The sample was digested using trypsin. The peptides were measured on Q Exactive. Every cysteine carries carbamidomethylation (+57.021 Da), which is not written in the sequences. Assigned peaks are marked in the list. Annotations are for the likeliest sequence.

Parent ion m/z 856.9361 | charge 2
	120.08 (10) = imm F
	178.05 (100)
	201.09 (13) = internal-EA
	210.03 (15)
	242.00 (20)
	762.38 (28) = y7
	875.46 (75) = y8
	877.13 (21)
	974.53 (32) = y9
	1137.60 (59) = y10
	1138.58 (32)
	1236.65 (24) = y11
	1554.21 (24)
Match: FEAEVYVLSKEEGGR (90%)
Modified residues: none
Elemental formula: C76H117N19O26
Precursor error: +9.3 ppm
Matched intensity: 53%
Bond coverage: 5 of 14
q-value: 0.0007
Residues the ladder does not order: F1-E4, S9-R15